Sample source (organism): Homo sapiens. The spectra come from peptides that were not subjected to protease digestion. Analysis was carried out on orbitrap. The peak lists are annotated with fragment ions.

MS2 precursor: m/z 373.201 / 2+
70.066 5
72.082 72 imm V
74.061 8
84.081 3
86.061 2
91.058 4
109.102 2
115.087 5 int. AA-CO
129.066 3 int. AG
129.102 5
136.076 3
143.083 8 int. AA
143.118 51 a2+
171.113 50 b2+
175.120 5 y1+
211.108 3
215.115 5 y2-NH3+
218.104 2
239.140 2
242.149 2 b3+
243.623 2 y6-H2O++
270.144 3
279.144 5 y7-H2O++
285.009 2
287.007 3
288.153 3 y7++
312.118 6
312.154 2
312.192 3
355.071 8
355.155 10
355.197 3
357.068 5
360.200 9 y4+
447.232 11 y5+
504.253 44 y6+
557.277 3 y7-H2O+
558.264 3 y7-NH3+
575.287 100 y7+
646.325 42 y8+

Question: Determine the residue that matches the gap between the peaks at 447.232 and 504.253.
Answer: The gap is 57.021, which matches glycine (G), residue mass 57.021.

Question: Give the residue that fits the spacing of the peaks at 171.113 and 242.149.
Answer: A difference of 71.036 is observed; it matches alanine (A), residue mass 71.037.

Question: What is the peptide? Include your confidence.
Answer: VAAGSGAGR (0.99)

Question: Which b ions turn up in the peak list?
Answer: b2 and b3.

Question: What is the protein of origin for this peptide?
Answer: Short transient receptor potential channel 4-associated protein (TRPC4AP, Q8TEL6), residues 6 to 14.

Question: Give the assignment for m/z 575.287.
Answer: That's y7+ at m/z 575.287, in other words the last 7 residues (AGSGAGR), charge 1+.